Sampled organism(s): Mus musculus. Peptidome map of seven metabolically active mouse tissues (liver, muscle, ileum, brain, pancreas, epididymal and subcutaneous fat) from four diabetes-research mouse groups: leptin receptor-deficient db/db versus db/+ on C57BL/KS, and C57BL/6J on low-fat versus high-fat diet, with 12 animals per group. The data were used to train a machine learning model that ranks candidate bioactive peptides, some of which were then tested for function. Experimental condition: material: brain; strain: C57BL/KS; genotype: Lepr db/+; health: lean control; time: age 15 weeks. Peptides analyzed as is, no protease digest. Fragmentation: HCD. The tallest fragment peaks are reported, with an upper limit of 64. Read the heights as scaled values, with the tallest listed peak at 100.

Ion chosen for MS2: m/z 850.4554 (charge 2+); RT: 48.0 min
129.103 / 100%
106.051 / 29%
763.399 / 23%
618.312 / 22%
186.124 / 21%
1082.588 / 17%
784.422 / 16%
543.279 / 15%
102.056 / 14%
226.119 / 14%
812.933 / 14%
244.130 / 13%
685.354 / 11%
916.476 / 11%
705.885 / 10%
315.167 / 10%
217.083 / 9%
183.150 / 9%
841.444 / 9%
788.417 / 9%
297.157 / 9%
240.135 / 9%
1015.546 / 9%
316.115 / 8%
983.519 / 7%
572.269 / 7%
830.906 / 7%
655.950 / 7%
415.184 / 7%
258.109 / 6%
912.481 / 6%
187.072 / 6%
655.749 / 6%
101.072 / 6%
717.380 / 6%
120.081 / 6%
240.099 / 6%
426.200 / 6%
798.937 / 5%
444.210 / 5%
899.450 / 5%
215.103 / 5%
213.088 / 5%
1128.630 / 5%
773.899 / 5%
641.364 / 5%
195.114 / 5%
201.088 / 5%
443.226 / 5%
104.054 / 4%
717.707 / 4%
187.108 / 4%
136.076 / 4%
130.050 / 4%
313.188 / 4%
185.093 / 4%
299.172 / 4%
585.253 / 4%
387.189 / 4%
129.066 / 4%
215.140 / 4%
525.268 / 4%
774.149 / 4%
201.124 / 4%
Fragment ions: 101.072 Q immonium | 102.056 E immonium | 186.124 b2 | 297.157 b3-H2O | 299.172 internal VQA | 315.167 b3 | 316.115 internal AED | 415.184 internal AEDV | 426.200 b4-NH3 | 443.226 b4 | 444.210 internal KAED | 572.269 b5 | 618.312 y6 | 641.364 b12++ | 685.354 b6 | 705.885 b13++ | 717.380 y7 | 763.399 b14++ | 784.422 b7 | 788.417 y8 | 812.933 b15++ | 841.444 p-H2O++ | 899.450 y9-NH3 | 912.481 b8 | 916.476 y9 | 983.519 b9 | 1015.546 y10 | 1082.588 b10 | 1128.630 y11
Best candidate: GKEQELVQAVKAEDVG
Reliability: 99%
Next best: none
Modifications: none; Formula: C72H122N20O27; Monoisotopic mass: 1698.8788 Da; Error: +10.2 ppm; Intensity explained: 46%; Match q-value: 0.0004; Protein match: Caskin-1 (Caskin1, Q6P9K8); Observed mass: 1698.896 Da; Residues whose order the peaks leave open: G1-K2, K11-A12